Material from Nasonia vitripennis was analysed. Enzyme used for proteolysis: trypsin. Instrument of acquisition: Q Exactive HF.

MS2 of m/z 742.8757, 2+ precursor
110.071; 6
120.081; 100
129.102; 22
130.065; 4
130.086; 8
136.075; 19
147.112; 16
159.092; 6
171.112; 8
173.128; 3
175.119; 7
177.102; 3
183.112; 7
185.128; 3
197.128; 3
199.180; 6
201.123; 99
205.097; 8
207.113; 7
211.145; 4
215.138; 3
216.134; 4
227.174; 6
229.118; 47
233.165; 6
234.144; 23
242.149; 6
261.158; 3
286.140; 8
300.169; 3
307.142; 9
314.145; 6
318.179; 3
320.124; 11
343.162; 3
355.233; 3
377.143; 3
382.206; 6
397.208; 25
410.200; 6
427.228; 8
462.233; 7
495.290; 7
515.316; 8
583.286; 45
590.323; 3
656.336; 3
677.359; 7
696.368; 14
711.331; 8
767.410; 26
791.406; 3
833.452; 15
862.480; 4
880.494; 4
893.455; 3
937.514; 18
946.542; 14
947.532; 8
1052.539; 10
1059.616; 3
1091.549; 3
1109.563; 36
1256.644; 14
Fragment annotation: 120.08 = imm(F), 201.12 = a2, 229.12 = b2, 583.29 = y4, 1109.56 = y10, 767.41 = y6, 397.21 = y3, 234.14 = y2, 129.10 = y1-H2O, 136.08 = imm(Y), 937.51 = y8, 147.11 = y1, 696.37 = y5, 320.12 = internal FGD, 1052.54 = y9, 286.14 = internal DGL, 205.10 = internal FG, 171.11 = internal GL, 130.09 = y1-NH3, 159.09 = imm(W), 242.15 = internal GLA, 233.17 = internal LF-CO, 216.13 = y2-H2O, 880.49 = y7, 862.48 = y7-H2O, 177.10 = internal FG-CO, 261.16 = internal LF, 355.23 = internal GLAI, 343.16 = internal GDGL, 1091.55 = y10-H2O, 377.14 = internal FGDG, 300.17 = internal IW, 185.13 = internal LA, 318.18 = internal LFG
Peptide: DLFGDGLAIWYSK
Confidence: 0.99
Mods: none
Calculated mass: 1483.7347 Da
Matched intensity: 76%
Backbone bonds with an ion: 11 of 12
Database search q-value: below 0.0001
Observed mass: 1483.737 Da
Residues whose order the peaks leave open: D1-L2